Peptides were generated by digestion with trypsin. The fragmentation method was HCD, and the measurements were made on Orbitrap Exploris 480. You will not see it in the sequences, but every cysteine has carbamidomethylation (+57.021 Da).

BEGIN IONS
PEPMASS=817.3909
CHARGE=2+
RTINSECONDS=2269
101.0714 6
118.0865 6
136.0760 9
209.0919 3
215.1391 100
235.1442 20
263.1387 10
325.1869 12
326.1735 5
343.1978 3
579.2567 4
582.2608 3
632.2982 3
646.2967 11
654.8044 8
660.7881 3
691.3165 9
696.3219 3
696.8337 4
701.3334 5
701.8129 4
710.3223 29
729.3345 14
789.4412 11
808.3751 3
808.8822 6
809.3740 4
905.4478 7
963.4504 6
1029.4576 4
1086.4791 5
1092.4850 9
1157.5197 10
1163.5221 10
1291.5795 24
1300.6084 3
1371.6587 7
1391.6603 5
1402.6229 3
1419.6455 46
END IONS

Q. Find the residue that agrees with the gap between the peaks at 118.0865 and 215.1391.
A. Observed 97.0526, residue mass 97.0528, matched to proline (P).

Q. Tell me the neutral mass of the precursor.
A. That works out to 1632.767 Da: (m/z − 1.00728) × 2.

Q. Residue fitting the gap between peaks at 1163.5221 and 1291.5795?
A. A residue mass of 128.0586, that of glutamine (Q), matches the observed gap of 128.0574.

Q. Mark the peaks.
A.
101.0714: Q immonium
118.0865: y1
136.0760: Y immonium
215.1391: y2
235.1442: a2
263.1387: b2
325.1869: y3-H2O
326.1735: y3-NH3
343.1978: y3
582.2608: b11^2+
646.2967: b12^2+
691.3165: int(PHEAQQ)
701.3334: a7
701.8129: b13-NH3^2+
710.3223: b13^2+
729.3345: b7
808.3751: p-H2O^2+
808.8822: p-NH3^2+
905.4478: y8
963.4504: b9
1092.4850: b10
1163.5221: b11
1291.5795: b12
1300.6084: y12
1371.6587: y13
1402.6229: b13-NH3
1419.6455: b13

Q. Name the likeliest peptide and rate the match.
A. VYAGSNHPHEAQQPV, very high, 99%